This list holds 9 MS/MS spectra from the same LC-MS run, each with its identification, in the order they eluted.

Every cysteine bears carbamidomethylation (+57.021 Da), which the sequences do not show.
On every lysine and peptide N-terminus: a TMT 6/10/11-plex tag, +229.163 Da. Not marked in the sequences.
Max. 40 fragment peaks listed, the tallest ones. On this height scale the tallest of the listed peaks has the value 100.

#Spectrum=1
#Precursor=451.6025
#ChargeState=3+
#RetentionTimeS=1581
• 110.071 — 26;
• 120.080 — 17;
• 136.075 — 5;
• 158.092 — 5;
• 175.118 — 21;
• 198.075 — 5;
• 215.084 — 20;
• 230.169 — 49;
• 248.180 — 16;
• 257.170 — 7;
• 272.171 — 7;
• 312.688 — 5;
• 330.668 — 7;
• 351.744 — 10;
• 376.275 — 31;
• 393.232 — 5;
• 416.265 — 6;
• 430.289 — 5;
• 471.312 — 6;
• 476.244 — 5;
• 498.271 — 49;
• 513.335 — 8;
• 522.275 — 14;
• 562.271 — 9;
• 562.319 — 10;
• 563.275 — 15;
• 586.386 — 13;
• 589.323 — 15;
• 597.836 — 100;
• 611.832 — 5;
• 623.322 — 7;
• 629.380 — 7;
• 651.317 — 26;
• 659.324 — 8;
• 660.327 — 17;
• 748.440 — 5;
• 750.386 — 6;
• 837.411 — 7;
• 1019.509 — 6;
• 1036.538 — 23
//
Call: YEEVARK
Chance of being right: 0.98
Mods: only the fixed ones
Monoisotopic mass: 1351.7865 Da
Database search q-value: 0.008
Fragment annotation: 136.075 -> Y immonium; 230.169 -> whole tag; 351.744 -> y4^2; 376.275 -> y1; 393.232 -> b1; 416.265 -> y5^2; 522.275 -> b2; 586.386 -> y3-17; 623.322 -> a3; 651.317 -> b3; 750.386 -> b4

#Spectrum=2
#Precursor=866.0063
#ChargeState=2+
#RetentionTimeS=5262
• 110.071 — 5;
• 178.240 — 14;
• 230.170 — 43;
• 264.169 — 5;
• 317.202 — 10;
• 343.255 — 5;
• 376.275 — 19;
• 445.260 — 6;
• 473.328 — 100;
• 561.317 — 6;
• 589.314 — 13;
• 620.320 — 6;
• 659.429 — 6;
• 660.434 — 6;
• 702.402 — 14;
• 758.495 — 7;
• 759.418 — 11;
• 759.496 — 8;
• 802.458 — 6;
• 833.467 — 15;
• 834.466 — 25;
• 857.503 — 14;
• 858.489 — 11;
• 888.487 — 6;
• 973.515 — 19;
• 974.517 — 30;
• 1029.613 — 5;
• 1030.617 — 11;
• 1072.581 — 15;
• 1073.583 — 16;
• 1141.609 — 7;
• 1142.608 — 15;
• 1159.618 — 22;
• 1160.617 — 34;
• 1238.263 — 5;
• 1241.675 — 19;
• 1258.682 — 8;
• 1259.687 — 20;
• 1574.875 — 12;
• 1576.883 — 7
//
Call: SQGSIGVDVSVPK
Chance of being right: 0.99
Mods: only the fixed ones
Monoisotopic mass: 1729.9980 Da
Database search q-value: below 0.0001
Protein match: AHNAK nucleoprotein (AHNAK, A0ABI8ARF9)
Taxon: Felis catus
Fragment annotation: 230.170 -> whole tag; 317.202 -> b1; 376.275 -> y1; 445.260 -> b2; 473.328 -> y2; 561.317 -> a4; 589.314 -> b4; 659.429 -> y4; 702.402 -> b5; 758.495 -> y5; 759.418 -> b6; 858.489 -> b7; 973.515 -> b8; 1029.613 -> y8; 1072.581 -> b9; 1073.583 -> b9+i; 1141.609 -> b10-18; 1159.618 -> b10; 1258.682 -> b11

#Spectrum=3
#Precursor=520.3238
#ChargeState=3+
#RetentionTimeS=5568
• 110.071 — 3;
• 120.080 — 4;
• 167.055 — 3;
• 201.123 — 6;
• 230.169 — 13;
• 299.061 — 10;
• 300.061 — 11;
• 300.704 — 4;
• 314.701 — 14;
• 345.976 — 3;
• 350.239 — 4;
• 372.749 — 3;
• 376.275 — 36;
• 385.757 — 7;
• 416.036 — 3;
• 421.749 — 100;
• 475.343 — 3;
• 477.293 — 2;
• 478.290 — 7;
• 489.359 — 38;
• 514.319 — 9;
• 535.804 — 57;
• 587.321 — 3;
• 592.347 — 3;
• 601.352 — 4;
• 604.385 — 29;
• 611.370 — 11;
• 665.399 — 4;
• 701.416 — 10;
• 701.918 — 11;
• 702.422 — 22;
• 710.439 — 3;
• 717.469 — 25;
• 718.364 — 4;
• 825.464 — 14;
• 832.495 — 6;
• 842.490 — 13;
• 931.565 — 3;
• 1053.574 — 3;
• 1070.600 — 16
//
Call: RLEVDIDIK
Chance of being right: 0.99
Mods: only the fixed ones
Monoisotopic mass: 1557.9496 Da
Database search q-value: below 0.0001
Protein match: Fibrinogen alpha chain (FGA, A0ABI7Z0H7)
Taxon: Felis catus
Fragment annotation: 230.169 -> whole tag; 314.701 -> b3^2; 376.275 -> y1; 421.749 -> b5^2; 478.290 -> b6^2; 489.359 -> y2; 514.319 -> precursor-18^3; 535.804 -> b7^2; 592.347 -> b8^2; 604.385 -> y3; 611.370 -> b3-17; 710.439 -> b4-17; 717.469 -> y4; 825.464 -> b5-17; 832.495 -> y5; 842.490 -> b5; 931.565 -> y6; 1053.574 -> b7-17; 1070.600 -> b7

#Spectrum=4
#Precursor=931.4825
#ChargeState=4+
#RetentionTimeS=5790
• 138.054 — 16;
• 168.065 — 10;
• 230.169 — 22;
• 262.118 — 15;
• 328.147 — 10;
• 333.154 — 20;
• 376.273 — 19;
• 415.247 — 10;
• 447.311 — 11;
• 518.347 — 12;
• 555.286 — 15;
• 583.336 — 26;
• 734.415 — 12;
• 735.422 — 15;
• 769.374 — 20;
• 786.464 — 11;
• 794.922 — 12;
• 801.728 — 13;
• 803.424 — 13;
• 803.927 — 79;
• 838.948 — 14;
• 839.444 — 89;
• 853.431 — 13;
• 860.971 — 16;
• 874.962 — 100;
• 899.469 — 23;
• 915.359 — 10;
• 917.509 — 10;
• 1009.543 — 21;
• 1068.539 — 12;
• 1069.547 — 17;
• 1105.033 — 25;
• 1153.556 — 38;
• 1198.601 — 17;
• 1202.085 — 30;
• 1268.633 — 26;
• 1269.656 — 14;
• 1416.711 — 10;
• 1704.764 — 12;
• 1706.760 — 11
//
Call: NAPAPSIEPLTPPPQYDEVHEKPSDARPPD
Chance of being right: 0.90
Mods: only the fixed ones
Monoisotopic mass: 3721.8993 Da
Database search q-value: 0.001
Protein match: Transmembrane protein 51 (TMEM51, A0ABI8AN69)
Taxon: Felis catus
Fragment annotation: 230.169 -> whole tag; 328.147 -> y3; 415.247 -> b2; 555.286 -> y5; 583.336 -> b4; 769.374 -> y18^3; 801.728 -> y19^3; 853.431 -> y13^2; 1009.543 -> b8; 1105.033 -> y17^2; 1153.556 -> y18^2; 1202.085 -> y19^2

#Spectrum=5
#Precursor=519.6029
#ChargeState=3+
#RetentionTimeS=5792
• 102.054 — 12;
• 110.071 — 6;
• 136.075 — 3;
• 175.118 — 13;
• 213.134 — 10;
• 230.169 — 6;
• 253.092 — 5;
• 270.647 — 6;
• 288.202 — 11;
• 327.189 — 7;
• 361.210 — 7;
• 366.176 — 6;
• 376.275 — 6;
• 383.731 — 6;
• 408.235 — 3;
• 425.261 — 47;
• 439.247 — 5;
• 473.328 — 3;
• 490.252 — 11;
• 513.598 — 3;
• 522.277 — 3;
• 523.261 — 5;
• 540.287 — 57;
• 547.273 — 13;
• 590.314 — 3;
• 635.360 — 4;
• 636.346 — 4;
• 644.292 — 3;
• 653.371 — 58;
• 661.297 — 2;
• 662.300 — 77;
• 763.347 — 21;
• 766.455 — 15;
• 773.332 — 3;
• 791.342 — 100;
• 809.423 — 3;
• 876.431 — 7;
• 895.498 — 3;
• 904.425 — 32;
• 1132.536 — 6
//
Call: MEGDELLDHLR
Chance of being right: 0.99
Mods: only the fixed ones
Monoisotopic mass: 1555.7867 Da
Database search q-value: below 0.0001
Protein match: PNPLA domain-containing protein (MMP23B, A0ABI7YDC0)
Taxon: Felis catus
Fragment annotation: 102.054 -> E immonium; 110.071 -> H immonium; 175.118 -> y1; 213.134 -> y3^2; 230.169 -> whole tag; 253.092 -> internal DH; 270.647 -> y4^2; 288.202 -> y2; 327.189 -> y5^2; 361.210 -> b1; 366.176 -> internal LDH; 383.731 -> y6^2; 408.235 -> y3-17; 425.261 -> y3; 439.247 -> y7-18^2; 490.252 -> b2; 513.598 -> precursor-18^3; 522.277 -> y4-18; 523.261 -> y4-17; 540.287 -> y4; 547.273 -> b3; 635.360 -> y5-18; 636.346 -> y5-17; 644.292 -> b4-18; 653.371 -> y5; 662.300 -> b4; 763.347 -> a5; 766.455 -> y6; 773.332 -> b5-18; 791.342 -> b5; 876.431 -> a6; 895.498 -> y7; 904.425 -> b6; 1132.536 -> b8

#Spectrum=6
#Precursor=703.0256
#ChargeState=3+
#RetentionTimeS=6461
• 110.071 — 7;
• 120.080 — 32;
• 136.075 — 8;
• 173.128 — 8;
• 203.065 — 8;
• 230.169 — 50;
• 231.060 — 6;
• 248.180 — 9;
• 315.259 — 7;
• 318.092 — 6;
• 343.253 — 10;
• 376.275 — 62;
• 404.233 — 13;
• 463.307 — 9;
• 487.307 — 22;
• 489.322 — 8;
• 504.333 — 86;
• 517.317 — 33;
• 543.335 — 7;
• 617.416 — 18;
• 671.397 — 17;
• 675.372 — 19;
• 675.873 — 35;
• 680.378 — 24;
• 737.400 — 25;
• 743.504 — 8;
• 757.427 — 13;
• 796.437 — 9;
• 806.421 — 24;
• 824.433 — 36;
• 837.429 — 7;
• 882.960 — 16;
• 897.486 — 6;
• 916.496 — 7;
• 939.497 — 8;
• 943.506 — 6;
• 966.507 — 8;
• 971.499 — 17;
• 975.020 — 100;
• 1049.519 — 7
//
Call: SSIYGSFSDDDSIQK
Chance of being right: 0.99
Mods: only the fixed ones
Monoisotopic mass: 2106.0523 Da
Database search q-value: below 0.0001
Protein match: Torsin-1A-interacting protein 1 (TOR1AIP1, A0ABI7WCU7)
Taxon: Felis catus
Fragment annotation: 120.080 -> F immonium; 136.075 -> Y immonium; 203.065 -> internal SD; 230.169 -> whole tag; 231.060 -> internal DD; 318.092 -> internal SDD; 376.275 -> y1; 404.233 -> b2; 487.307 -> y2-17; 489.322 -> a3; 504.333 -> y2; 517.317 -> b3; 617.416 -> y3; 680.378 -> b4; 737.400 -> b5; 796.437 -> a6; 806.421 -> b6-18; 824.433 -> b6; 916.496 -> y6-18; 943.506 -> a7; 971.499 -> b7; 1049.519 -> y7

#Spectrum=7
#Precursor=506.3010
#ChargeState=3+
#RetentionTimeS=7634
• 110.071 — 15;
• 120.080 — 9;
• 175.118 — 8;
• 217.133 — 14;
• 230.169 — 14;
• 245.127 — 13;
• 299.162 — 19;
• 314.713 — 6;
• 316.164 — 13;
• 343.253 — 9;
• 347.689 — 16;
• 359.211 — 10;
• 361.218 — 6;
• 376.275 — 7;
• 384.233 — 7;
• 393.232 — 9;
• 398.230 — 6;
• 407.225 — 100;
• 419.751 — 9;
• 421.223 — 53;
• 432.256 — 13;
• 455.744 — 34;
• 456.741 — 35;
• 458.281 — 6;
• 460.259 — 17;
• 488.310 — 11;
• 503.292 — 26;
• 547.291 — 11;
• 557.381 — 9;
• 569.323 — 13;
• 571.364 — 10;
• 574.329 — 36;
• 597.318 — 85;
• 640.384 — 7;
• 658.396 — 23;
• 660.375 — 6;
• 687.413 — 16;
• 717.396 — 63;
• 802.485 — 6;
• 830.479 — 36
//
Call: ETSIGILAAAVSR
Chance of being right: 0.99
Mods: only the fixed ones
Monoisotopic mass: 1515.8823 Da
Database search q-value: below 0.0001
Protein match: Peptidase M20 dimerisation domain-containing protein (PM20D1, A0ABI7XTH0)
Taxon: Felis catus
Fragment annotation: 175.118 -> y1; 230.169 -> whole tag; 245.127 -> y2-17; 359.211 -> b1; 361.218 -> y3; 432.256 -> y4; 460.259 -> b2; 503.292 -> y5; 547.291 -> b3; 574.329 -> y6; 660.375 -> b4; 687.413 -> y7; 717.396 -> b5; 802.485 -> a6; 830.479 -> b6

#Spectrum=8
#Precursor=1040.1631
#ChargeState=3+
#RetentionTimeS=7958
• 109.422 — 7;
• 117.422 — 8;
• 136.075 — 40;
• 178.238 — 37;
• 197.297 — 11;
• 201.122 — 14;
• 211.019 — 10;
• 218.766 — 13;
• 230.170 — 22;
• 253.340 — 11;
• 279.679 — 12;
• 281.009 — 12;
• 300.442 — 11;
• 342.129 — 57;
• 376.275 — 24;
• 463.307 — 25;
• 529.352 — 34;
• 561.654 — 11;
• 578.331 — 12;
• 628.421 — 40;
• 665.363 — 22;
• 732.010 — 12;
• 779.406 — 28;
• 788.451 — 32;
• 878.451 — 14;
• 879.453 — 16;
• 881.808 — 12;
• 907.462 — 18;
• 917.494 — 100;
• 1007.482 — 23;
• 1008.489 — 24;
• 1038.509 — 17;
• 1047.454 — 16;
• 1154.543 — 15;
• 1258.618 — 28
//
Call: VTVVCEPEDYVAVCTEMQNSDSK
Chance of being right: 0.99
Mods: only the fixed ones
Monoisotopic mass: 3117.4710 Da
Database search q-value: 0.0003
Protein match: Bifunctional purine biosynthesis protein ATIC (ATIC, A0ABI7ZRX7)
Taxon: Felis catus
Fragment annotation: 136.075 -> Y immonium; 201.122 -> internal TV; 230.170 -> whole tag; 342.129 -> internal PED; 376.275 -> y1; 463.307 -> y2; 529.352 -> b3; 578.331 -> y3; 628.421 -> b4; 665.363 -> y4; 779.406 -> y5; 788.451 -> b5; 907.462 -> y6; 917.494 -> b6; 1038.509 -> y7; 1258.618 -> b9

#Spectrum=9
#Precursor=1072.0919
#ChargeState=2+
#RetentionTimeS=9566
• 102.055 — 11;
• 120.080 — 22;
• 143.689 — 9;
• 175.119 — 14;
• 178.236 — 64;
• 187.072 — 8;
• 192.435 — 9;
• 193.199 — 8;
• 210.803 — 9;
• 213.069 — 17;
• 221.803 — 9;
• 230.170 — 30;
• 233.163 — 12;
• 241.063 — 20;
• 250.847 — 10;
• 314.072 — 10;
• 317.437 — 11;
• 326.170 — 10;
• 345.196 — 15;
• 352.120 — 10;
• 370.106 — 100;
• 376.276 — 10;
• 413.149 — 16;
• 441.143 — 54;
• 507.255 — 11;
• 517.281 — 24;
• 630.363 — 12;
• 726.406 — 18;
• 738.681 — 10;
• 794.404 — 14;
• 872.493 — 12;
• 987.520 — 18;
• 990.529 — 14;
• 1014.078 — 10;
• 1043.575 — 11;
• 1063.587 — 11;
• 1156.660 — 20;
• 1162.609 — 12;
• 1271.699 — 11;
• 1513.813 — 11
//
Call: DTALLEDLGQASGLLLER
Chance of being right: 0.90
Mods: only the fixed ones
Monoisotopic mass: 2142.1735 Da
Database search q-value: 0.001
Protein match: Methyltransferase-like 26 (METTL26, A0ABI7WLE2)
Taxon: Felis catus
Fragment annotation: 102.055 -> E immonium; 175.119 -> y1; 230.170 -> whole tag; 345.196 -> b1; 517.281 -> b3; 630.363 -> b4; 872.493 -> b6; 987.520 -> b7; 1043.575 -> y10; 1063.587 -> precursor-17^2; 1156.660 -> y11; 1271.699 -> y12; 1513.813 -> y14

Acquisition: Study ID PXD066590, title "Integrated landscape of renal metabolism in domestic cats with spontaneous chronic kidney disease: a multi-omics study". Species of origin: Felis catus. Sample details: material: kidney cortex. Proteolysis was carried out with trypsin. Instrument | Orbitrap Fusion Lumos.